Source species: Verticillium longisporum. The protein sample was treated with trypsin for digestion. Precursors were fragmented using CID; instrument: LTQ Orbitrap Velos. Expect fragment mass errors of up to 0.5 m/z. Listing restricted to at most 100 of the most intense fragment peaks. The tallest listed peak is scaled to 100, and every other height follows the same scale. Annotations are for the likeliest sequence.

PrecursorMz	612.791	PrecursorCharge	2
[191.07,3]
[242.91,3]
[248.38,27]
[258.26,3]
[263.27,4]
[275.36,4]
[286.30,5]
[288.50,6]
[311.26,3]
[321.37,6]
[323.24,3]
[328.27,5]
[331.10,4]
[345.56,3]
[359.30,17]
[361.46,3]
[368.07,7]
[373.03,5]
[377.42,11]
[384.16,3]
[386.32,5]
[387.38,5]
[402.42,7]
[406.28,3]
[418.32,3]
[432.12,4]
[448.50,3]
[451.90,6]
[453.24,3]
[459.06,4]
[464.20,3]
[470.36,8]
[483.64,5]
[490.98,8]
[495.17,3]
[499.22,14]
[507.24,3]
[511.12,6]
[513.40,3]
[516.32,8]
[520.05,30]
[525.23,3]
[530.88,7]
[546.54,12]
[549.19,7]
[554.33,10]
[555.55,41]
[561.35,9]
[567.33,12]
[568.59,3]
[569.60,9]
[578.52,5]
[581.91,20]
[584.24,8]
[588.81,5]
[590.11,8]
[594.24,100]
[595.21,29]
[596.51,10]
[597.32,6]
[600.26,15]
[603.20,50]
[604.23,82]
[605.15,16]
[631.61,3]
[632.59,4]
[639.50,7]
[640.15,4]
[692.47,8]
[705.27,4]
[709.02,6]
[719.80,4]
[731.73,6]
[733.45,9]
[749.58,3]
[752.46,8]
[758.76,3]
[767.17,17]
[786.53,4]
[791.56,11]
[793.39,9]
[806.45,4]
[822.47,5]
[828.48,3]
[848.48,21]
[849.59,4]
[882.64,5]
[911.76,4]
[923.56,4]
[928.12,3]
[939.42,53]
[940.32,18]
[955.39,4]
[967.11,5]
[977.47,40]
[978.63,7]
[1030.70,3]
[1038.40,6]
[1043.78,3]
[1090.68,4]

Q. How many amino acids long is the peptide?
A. Residues: 11.

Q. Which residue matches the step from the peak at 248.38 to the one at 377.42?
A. Peak-to-peak difference 129.04; matches glutamate (E), residue mass 129.04.

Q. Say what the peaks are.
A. 248.38 = y2 | 377.42 = y3 | 639.50 = y5 | 882.64 = y7 | 939.42 = y8 | 520.05 = y9^2 | 555.55 = y10^2 | 286.30 = b3 | 733.45 = b7 | 848.48 = b8 | 977.47 = b9 | 359.30 = y3-H2O | 546.54 = y10-H2O^2 | 258.26 = a3 | 604.23 = prec-H2O^2 | 849.59 = b8 M+1 | 940.32 = y8 M+1 | 978.63 = b9 M+1

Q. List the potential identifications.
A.
  DAVGDKFDETK (0.99)

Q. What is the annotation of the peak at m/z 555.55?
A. The identity of the m/z 555.55 peak is y10^2: the last 10 residues (AVGDKFDETK), charge 2+.